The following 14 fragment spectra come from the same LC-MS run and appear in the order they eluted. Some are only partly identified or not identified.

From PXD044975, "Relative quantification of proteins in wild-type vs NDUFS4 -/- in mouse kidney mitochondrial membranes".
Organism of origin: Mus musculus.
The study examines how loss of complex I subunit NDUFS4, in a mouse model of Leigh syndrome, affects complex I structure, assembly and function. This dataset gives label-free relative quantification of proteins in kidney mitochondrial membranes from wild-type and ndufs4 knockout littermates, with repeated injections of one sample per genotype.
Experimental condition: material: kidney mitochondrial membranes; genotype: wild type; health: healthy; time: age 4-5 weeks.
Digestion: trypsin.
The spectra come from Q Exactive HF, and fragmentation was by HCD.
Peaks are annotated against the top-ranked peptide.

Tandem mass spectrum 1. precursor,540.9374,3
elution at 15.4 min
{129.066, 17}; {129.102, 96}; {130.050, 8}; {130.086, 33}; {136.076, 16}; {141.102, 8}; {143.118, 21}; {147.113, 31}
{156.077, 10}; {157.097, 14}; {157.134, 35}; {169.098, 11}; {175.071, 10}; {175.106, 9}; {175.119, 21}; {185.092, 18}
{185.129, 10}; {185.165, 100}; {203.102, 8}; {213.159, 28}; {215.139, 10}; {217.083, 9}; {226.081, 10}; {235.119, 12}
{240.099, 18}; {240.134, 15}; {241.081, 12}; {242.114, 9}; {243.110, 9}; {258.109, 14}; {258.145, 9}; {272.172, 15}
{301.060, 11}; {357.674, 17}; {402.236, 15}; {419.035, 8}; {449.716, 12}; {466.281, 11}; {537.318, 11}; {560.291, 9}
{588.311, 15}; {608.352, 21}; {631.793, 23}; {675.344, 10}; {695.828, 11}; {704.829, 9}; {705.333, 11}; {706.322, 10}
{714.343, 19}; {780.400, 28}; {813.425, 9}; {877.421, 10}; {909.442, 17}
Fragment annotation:
y1: 147.113
y3: 466.281
y4: 537.318
y5: 608.352
y7: 780.400
y8: 909.442
y12 2+: 704.829
b2: 213.159
y1-H2O: 129.102
y1-NH3: 130.086
y11-NH3 2+: 631.793
y12-H2O 2+: 695.828
a2: 185.165
internal DAA: 258.109
immonium Y: 136.076
y12 2+ M+1: 705.333
Assignment: VLEQNQEGDAAYRK
Probability correct: 0.99
Cleavages seen: 7 of 13
Protein: Methylglutaconyl-CoA hydratase, mitochondrial (Auh, Q9JLZ3)
Residues: 232-245
Measured neutral mass: 1619.790 Da

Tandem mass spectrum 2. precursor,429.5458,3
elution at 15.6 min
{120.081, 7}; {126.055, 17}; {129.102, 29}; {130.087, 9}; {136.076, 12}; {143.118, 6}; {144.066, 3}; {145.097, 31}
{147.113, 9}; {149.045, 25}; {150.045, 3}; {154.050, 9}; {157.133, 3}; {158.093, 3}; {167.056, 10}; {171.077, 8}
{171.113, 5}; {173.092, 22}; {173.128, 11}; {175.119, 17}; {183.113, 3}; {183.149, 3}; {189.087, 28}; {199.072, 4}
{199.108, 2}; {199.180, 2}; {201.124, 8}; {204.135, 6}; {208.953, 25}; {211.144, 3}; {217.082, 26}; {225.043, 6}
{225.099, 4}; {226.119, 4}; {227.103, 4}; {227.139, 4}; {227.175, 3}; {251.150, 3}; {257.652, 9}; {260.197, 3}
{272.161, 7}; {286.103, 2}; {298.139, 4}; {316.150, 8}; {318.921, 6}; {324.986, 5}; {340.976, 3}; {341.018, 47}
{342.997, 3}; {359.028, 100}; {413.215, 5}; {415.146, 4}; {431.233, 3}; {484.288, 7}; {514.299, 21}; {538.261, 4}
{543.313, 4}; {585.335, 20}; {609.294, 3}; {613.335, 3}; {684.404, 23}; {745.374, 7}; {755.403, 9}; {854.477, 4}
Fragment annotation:
y1: 147.113
y2: 260.197
y4: 484.288
y5: 613.335
y7: 755.403
y8: 854.477
b2: 217.082
y1-H2O: 129.102
y1-NH3: 130.087
b2-H2O: 199.072
b3-H2O: 286.103
b4-H2O: 415.146
a2: 189.087
Assignment: SESEVAAESHLK
Probability correct: 0.95
Cleavages seen: 7 of 11
Protein: Protein disulfide-isomerase A5 (Pdia5, Q921X9)
Residues: 52-63
Measured neutral mass: 1285.616 Da

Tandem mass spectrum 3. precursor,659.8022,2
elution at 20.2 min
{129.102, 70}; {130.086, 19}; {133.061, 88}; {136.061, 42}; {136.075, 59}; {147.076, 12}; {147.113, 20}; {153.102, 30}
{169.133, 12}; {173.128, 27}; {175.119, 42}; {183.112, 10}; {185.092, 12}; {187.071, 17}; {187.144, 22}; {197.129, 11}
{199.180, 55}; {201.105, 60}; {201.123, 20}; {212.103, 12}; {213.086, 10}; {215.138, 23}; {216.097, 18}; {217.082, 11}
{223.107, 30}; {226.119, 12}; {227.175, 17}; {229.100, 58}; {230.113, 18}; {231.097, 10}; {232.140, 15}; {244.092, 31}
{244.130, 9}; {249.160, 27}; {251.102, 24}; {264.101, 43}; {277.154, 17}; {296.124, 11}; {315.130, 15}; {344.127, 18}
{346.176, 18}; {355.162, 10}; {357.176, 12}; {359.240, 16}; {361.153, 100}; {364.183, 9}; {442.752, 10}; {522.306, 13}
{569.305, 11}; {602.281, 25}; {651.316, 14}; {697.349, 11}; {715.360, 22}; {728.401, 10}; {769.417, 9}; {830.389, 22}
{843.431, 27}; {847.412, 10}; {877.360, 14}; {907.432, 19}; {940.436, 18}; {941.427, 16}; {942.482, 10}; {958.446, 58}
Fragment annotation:
y1: 133.061
y2: 264.101
y3: 361.153
b2: 244.130
b5: 602.281
b6: 715.360
b7: 830.389
b8: 958.446
y3-NH3: 344.127
b2-H2O: 226.119
b3-H2O: 355.162
b6-H2O: 697.349
b8-H2O: 940.436
b8-NH3: 941.427
internal QLD: 357.176
Assignment: KDETQLDQPMN
Probability correct: 0.99
Cleavages seen: 7 of 10
Protein: Multidrug and toxin extrusion protein 1 (Slc47a1, Q8K0H1)
Residues: 509-519
Measured neutral mass: 1317.590 Da

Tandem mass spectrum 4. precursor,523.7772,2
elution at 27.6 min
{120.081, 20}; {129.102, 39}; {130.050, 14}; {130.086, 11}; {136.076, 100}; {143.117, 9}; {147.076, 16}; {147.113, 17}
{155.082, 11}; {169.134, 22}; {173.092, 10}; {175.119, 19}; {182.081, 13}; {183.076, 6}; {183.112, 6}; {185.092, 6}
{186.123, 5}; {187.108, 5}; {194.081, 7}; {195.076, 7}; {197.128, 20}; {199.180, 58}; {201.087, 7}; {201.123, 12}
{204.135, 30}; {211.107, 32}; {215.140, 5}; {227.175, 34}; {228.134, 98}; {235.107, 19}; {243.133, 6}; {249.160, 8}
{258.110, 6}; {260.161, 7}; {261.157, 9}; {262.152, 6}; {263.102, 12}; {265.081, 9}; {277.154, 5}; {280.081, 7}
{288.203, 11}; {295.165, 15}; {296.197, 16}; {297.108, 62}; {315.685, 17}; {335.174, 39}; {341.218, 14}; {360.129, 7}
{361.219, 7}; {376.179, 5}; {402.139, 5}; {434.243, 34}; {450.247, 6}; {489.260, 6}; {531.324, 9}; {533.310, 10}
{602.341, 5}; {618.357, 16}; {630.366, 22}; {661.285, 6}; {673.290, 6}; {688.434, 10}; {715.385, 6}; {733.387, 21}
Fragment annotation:
y1: 175.119
y2: 262.152
y3: 361.219
y5: 531.324
y6: 618.357
y7: 733.387
b2: 201.087
y9-H2O 2+: 450.247
b2-H2O: 183.076
a2: 173.092
Assignment: EALDSGLVSR
Probability correct: 0.90
Cleavages seen: 7 of 9
Protein: Delta(3,5)-Delta(2,4)-dienoyl-CoA isomerase, mitochondrial (Ech1, O35459)
Residues: 235-244
Measured neutral mass: 1045.540 Da

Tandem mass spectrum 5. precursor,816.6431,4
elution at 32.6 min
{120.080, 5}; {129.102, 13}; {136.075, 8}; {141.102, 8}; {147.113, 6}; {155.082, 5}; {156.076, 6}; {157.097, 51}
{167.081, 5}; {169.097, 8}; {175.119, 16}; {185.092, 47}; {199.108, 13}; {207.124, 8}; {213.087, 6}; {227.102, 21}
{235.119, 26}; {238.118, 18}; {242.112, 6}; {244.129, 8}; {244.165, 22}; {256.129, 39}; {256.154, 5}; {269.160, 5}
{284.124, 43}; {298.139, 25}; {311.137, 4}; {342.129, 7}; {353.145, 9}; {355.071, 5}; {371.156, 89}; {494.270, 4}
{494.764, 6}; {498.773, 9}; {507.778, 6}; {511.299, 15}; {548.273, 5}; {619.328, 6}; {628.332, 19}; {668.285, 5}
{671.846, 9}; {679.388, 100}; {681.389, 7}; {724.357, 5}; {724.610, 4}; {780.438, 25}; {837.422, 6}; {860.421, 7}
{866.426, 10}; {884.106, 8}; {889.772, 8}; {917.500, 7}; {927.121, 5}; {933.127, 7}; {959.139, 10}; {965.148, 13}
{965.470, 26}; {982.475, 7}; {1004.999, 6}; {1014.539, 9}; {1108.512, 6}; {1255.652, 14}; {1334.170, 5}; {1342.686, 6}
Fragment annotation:
y1: 175.119
y5: 511.299
y5 2+: 256.154
y7: 679.388
y8: 780.438
y9: 917.500
y10: 1014.539
y10 2+: 507.778
y13: 1255.652
y13 2+: 628.332
y14: 1342.686
y14 2+: 671.846
y27 2+: 1334.170
y27 3+: 889.772
y29 3+: 965.148
b2: 185.092
b3: 256.129
b4: 371.156
b7: 668.285
y5-NH3: 494.270
y10-H2O 2+: 498.773
y13-H2O 2+: 619.328
b2-H2O: 167.081
b3-H2O: 238.118
b4-H2O: 353.145
a2: 157.097
internal PA-CO: 141.102
internal PG: 155.082
internal PA: 169.097
internal TP: 199.108
internal PH-CO: 207.124
internal DP: 213.087
internal PE: 227.102
internal PH: 235.119
internal SPG: 242.112
internal PAD: 284.124
internal PEA: 298.139
internal DPE: 342.129
Assignment: SPADPEASGTTELSHEQALSPGSPHTPAPPAAR
Probability correct: 0.90
Cleavages seen: 13 of 32
Protein: Serine beta-lactamase-like protein LACTB, mitochondrial (Lactb, Q9EP89)
Residues: 68-100
Measured neutral mass: 3262.543 Da

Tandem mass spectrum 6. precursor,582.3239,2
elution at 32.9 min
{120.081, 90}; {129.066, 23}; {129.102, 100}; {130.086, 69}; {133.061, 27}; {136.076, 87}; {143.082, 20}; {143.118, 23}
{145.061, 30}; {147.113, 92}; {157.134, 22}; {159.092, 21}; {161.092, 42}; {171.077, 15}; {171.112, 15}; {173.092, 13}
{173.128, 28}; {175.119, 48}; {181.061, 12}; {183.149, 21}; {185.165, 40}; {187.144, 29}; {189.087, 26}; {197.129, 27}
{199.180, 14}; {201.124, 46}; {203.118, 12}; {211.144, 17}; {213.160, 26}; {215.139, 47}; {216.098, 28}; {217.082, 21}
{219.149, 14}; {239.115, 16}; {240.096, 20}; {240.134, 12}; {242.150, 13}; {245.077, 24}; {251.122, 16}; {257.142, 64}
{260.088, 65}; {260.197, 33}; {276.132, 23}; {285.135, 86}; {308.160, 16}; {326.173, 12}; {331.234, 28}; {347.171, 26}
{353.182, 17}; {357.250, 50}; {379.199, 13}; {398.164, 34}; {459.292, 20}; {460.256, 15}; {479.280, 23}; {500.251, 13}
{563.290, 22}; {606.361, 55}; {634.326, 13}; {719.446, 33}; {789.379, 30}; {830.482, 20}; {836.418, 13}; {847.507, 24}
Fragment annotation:
y1: 147.113
y2: 260.197
y3: 331.234
y4: 459.292
y5: 606.361
y6: 719.446
y7: 847.507
b2: 189.087
y1-H2O: 129.102
y1-NH3: 130.086
y7-NH3: 830.482
b2-H2O: 171.077
a2: 161.092
internal FQA: 347.171
internal IFQA: 460.256
immonium F: 120.081
Assignment: TSQQIFQAIK
Probability correct: 0.99
Cleavages seen: 8 of 9
Protein: MICOS complex subunit Mic27 (Apool, Q78IK4)
Residues: 171-180
Measured neutral mass: 1162.633 Da

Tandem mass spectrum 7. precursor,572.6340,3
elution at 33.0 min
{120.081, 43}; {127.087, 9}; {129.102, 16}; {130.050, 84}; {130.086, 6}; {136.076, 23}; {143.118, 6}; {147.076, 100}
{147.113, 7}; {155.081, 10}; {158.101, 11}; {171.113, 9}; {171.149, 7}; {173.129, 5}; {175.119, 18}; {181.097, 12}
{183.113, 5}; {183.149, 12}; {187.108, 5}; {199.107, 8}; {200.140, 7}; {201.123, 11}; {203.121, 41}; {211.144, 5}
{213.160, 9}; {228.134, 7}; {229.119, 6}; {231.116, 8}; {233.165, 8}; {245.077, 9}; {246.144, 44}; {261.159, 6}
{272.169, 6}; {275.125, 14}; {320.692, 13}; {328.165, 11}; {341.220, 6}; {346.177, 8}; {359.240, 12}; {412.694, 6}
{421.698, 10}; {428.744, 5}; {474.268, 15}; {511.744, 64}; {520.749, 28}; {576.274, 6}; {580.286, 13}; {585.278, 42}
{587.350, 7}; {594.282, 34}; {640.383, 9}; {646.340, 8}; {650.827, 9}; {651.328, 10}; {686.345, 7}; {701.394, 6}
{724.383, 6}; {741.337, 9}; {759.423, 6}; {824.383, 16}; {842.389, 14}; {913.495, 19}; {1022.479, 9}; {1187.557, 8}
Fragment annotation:
y1: 147.076
y2: 246.144
b2: 275.125
b6: 741.337
b7: 842.389
b7 2+: 421.698
b9 2+: 520.749
b10: 1187.557
b10 2+: 594.282
b11 2+: 650.827
b12 2+: 686.345
y1-NH3: 130.050
y2-H2O: 228.134
y2-NH3: 229.119
b7-H2O: 824.383
b7-H2O 2+: 412.694
b9-H2O: 1022.479
b9-H2O 2+: 511.744
b10-H2O 2+: 585.278
internal AV-CO: 143.118
internal AV: 171.113
internal VT-CO: 173.129
internal TP-H2O: 181.097
internal VT-H2O: 183.113
internal TP: 199.107
internal VT: 201.123
internal FI-CO: 233.165
internal FI: 261.159
internal PTF-H2O: 328.165
internal PTF: 346.177
immonium F: 120.081
b11 2+ M+1: 651.328
Assignment: HHHTEVTPTFIAVVQ
Probability correct: 0.99
Cleavages seen: 9 of 14
Protein: Glutathione hydrolase 1 proenzyme (Ggt1, Q60928)
Residues: 530-544
Measured neutral mass: 1714.880 Da

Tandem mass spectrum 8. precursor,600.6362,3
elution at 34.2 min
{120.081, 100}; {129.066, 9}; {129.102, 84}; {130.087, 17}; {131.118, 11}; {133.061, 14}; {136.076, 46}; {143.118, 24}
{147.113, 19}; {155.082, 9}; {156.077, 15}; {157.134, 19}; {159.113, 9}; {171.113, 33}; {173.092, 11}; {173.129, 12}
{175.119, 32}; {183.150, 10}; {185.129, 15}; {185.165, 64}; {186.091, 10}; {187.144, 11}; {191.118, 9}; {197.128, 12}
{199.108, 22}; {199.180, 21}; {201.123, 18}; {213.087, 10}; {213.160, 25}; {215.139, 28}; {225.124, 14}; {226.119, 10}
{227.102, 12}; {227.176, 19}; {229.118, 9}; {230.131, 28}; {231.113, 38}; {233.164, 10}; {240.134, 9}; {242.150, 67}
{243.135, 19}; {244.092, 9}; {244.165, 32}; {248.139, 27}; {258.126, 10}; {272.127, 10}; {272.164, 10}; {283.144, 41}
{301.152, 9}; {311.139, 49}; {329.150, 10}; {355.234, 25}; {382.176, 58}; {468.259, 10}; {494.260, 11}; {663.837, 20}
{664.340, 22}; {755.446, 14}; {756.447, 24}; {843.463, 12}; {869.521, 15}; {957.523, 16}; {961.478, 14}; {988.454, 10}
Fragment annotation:
y1: 147.113
y2: 244.165
y4: 468.259
y11 2+: 663.837
y1-H2O: 129.102
y1-NH3: 130.087
y4-NH3 2+: 226.119
y5-H2O 2+: 283.144
b2-H2O: 258.126
a2: 248.139
immonium F: 120.081
y11 2+ M+1: 664.340
Assignment: QFPTPEKEFIDHSPK
Probability correct: 0.65
Measured neutral mass: 1798.887 Da

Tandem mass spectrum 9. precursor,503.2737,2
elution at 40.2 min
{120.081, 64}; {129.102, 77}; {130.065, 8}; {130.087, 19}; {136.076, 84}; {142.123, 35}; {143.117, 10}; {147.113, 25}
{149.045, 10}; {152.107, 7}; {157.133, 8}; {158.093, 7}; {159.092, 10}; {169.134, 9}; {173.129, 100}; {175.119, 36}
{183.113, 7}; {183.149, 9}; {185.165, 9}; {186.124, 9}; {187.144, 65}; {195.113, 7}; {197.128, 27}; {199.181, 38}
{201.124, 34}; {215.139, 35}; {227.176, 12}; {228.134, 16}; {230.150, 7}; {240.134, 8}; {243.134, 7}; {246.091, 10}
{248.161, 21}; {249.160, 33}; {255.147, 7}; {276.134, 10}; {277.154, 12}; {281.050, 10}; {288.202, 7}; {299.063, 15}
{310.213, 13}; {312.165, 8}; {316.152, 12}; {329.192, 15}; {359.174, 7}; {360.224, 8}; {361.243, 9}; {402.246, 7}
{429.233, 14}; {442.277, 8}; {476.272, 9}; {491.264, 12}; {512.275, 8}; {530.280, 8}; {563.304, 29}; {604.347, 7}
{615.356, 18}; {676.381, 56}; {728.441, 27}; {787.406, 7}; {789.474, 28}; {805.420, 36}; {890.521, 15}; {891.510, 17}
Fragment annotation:
y1: 175.119
y3: 329.192
y4: 442.277
y6: 676.381
y7: 805.420
b2: 201.124
y1-NH3: 158.093
y2-NH3: 255.147
y3-NH3: 312.165
y7-H2O: 787.406
b2-H2O: 183.113
a2: 173.129
immonium F: 120.081
Assignment: SLESFLGPR
Probability correct: 0.99
Cleavages seen: 5 of 8
Measured neutral mass: 1004.533 Da

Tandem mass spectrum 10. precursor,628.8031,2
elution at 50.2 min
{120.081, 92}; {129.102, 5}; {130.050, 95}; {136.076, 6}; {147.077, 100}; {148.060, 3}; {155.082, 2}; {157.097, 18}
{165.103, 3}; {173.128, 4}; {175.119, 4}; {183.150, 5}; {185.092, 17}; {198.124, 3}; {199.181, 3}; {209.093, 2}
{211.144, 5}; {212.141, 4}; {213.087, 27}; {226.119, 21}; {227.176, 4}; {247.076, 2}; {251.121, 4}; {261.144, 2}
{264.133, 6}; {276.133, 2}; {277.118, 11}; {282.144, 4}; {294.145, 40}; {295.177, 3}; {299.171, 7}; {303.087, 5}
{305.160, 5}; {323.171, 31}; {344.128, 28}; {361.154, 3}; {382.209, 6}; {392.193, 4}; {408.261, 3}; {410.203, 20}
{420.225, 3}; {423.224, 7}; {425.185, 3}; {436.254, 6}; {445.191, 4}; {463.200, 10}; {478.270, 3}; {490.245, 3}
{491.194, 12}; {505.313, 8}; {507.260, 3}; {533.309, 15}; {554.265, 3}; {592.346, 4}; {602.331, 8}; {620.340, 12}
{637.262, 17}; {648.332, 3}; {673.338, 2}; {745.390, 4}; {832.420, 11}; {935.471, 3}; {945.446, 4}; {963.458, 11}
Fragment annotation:
y1: 147.077
y2: 294.145
y3: 425.185
b6: 745.390
b7: 832.420
b8: 963.458
y1-NH3: 130.050
y2-H2O: 276.133
y2-NH3: 277.118
b8-H2O: 945.446
a8: 935.471
immonium F: 120.081
Assignment: ELQNFLSMFQ
Probability correct: 0.40
Measured neutral mass: 1255.592 Da

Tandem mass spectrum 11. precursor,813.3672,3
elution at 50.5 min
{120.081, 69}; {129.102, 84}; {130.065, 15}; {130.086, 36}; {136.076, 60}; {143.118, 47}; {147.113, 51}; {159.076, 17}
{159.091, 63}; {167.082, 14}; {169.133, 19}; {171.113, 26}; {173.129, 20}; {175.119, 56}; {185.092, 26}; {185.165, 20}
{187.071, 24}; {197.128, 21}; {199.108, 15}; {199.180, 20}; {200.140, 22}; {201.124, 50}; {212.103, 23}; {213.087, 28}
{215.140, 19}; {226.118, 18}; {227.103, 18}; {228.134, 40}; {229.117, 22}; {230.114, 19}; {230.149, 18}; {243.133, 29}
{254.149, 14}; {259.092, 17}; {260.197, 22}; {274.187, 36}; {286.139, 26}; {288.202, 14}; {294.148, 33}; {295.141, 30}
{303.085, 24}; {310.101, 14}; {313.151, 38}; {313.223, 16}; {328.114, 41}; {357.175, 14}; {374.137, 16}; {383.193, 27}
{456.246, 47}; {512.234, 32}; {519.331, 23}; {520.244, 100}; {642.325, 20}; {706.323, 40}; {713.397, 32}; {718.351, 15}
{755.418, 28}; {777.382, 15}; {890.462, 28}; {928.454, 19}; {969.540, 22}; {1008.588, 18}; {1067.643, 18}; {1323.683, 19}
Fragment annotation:
y1: 147.113
y2: 294.148
y4: 520.244
y5: 706.323
b2: 171.113
b3: 228.134
b9: 928.454
y1-H2O: 129.102
y1-NH3: 130.086
y2-CH4SO: 230.149
y4-CH4SO: 456.246
y5-CH4SO: 642.325
a2: 143.118
a3: 200.140
internal PSQ-H2O: 295.141
internal PSQ: 313.151
internal PEM[+15.9949]: 374.137
immonium W: 159.091
Assignment: GLGLESEELPSQMSSADWPEM[+15.9949]K as its M+1 isotope
Probability correct: 0.85
Cleavages seen: 7 of 21
Protein: Alpha-methylacyl-CoA racemase (Amacr, O09174)
Residues: 246-267
Measured neutral mass: 2437.080 Da (M+1 peak)

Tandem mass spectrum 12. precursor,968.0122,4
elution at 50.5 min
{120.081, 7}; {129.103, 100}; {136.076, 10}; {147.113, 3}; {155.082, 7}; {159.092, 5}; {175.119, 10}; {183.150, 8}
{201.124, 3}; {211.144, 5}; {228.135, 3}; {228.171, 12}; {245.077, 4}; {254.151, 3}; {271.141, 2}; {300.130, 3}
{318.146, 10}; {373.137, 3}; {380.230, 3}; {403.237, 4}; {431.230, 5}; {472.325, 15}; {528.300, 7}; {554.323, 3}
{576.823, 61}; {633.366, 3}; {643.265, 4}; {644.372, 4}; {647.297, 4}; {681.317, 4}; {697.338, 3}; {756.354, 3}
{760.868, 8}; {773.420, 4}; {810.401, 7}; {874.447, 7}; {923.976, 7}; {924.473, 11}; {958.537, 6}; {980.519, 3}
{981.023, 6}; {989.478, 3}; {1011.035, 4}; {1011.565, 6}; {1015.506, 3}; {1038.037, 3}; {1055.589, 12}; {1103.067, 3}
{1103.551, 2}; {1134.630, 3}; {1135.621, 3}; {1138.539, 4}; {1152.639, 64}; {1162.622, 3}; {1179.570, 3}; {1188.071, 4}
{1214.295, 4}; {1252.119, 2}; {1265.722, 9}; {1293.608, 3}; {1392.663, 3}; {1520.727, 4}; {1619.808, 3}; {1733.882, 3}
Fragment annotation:
y1: 175.119
y4: 472.325
y6: 644.372
y7: 773.420
y9: 958.537
y10: 1055.589
y10 2+: 528.300
y11: 1152.639
y11 2+: 576.823
y12: 1265.722
y12 2+: 633.366
y19 2+: 1011.035
b2: 228.171
b14 2+: 760.868
b15: 1619.808
b16 2+: 874.447
b17 2+: 923.976
b18 2+: 980.519
b19 2+: 1038.037
b23 2+: 1252.119
y11-H2O: 1134.630
y11-NH3: 1135.621
b2-NH3: 211.144
internal PG: 155.082
internal VQ: 228.135
internal DE: 245.077
internal GNV: 271.141
internal QGN: 300.130
internal PGY: 318.146
internal DEQ: 373.137
internal PPGK: 380.230
internal PGYL: 431.230
immonium F: 120.081
immonium Y: 136.076
b17 2+ M+1: 924.473
b18 2+ M+1: 981.023
Assignment: VKPGYLGTAFAHYDVQVIDEQGNVLPPGKEGDIAIR as its M+2 isotope
Probability correct: 0.90
Cleavages seen: 16 of 35
Protein: Acyl-coenzyme A synthetase ACSM2, mitochondrial (Acsm2, Q8K0L3)
Residues: 379-414
Measured neutral mass: 3868.020 Da (M+2 peak)

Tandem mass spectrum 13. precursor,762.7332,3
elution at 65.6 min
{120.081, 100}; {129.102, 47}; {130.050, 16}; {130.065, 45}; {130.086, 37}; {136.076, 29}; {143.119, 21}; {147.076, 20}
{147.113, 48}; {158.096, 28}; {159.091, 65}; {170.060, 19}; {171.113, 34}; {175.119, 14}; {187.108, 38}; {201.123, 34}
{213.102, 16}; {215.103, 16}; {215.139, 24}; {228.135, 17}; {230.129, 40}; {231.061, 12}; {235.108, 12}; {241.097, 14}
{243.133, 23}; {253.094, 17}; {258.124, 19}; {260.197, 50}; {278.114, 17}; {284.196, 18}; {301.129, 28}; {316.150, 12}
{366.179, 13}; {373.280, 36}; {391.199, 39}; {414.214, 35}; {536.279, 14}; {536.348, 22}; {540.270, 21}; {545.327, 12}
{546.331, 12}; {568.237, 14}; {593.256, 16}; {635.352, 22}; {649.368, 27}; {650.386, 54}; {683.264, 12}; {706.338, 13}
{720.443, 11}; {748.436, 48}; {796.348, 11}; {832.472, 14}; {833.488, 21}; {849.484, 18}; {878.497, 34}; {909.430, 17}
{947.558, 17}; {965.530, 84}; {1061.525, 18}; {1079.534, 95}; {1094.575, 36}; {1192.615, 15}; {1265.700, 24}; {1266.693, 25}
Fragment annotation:
y1: 147.113
y2: 260.197
y3: 373.280
y4: 536.348
y5: 650.386
y7: 878.497
y8: 965.530
y9: 1094.575
b2: 171.113
b3: 284.196
b6: 649.368
b7: 748.436
b8: 849.484
b10: 1079.534
b10 2+: 540.270
b11: 1192.615
y1-H2O: 129.102
y1-NH3: 130.086
b10-H2O: 1061.525
a2: 143.119
a7: 720.443
internal VT: 201.123
internal IE-CO: 215.139
internal IN: 228.135
internal N[+0.9840]D: 231.061
internal IE: 243.133
internal DH: 253.094
internal NY: 278.114
internal VTN[+0.9840]: 316.150
internal LDH: 366.179
internal INY: 391.199
immonium Y: 136.076
Assignment: IGLLDHVTN[+0.9840]DIESDINYLLK
Probability correct: 0.98
Cleavages seen: 14 of 19
Protein: Angiotensin-converting enzyme (Ace, P09470)
Residues: 442-461
Measured neutral mass: 2285.178 Da

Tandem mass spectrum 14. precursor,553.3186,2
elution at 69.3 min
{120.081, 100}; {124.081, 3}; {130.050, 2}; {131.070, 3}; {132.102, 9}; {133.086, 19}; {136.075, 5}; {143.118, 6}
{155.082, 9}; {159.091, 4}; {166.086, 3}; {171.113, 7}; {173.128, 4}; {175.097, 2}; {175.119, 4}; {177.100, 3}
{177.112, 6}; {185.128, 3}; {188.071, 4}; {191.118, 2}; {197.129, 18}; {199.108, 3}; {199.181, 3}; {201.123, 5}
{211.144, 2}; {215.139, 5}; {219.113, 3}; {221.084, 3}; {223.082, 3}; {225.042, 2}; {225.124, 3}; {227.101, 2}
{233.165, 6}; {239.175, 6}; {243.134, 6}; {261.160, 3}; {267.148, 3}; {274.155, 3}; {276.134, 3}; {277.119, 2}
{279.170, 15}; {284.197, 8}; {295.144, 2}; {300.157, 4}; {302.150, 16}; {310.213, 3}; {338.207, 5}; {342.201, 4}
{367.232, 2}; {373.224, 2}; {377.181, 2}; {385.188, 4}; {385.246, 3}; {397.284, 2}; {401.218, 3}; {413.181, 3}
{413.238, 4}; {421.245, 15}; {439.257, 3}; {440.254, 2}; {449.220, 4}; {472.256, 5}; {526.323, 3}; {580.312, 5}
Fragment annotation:
y1: 132.102
y2: 279.170
y5: 580.312
b2: 171.113
b3: 284.197
b4: 397.284
b5: 526.323
y2-H2O: 261.160
a2: 143.118
internal PGF: 302.150
internal PGFF: 449.220
immonium F: 120.081
Assignment: VAIIEPGFFL
Probability correct: 0.99
Cleavages seen: 6 of 9
Measured neutral mass: 1104.623 Da